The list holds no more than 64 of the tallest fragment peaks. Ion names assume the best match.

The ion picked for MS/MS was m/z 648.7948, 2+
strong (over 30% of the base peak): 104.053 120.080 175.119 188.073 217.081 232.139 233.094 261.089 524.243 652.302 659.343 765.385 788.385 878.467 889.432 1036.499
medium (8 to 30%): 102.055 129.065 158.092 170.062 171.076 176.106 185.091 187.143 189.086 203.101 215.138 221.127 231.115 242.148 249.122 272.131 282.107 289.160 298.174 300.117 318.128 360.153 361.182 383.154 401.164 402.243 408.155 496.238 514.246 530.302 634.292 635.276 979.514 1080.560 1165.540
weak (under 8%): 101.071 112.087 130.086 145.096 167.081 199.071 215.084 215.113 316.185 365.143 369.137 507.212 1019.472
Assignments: 175.12 is y1, 289.16 is y2, 402.24 is y3, 530.30 is y4, 659.34 is y5, 788.39 is y6, 889.43 is y7, 1036.50 is y8, 1165.54 is y9, 261.09 is b2, 408.16 is b3, 158.09 is y1-NH3, 272.13 is y2-NH3, 1019.47 is y8-NH3, 233.09 is a2, 221.13 is int FT-CO, 242.15 is int QI, 249.12 is int FT, 101.07 is imm Q, 102.06 is imm E, 104.05 is imm M, 112.09 is imm R-NH3, 120.08 is imm F
Leading candidate: MEFTEEQINR
Certainty: almost certain
Modifications: none | Formula: C54H85N15O20S | Calculated mass: 1295.5816 Da | Precursor error: -5.1 ppm | Cleavages seen: 9 of 9 | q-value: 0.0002 | Observed mass: 1295.575 Da | Order not fixed by the main ion series: none
Likely interfering peptide: TDTTLIQYEGR (2+, m/z 648.82): 217.08 is b2, 232.14 is y2, 318.13 is b3, 361.18 is y3, 524.24 is y4, 652.30 is y5, 765.39 is y6, 878.47 is y7, 979.51 is y8, 1080.56 is y9

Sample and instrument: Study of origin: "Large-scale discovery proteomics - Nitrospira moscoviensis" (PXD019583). This one is from Nitrospira moscoviensis. Sample conditions: run type: fraction series; strain: M-1; genome: NZ_CP011801.1; material: cells; medium: NOB mineral salts medium with nitrite; setting: membrane bioreactor, steady state; extract: soluble protein fraction, high pH reversed-phase fractionated; fraction: high pH fraction 2. Digest: trypsin. Tandem mass spectra were obtained on Q Exactive.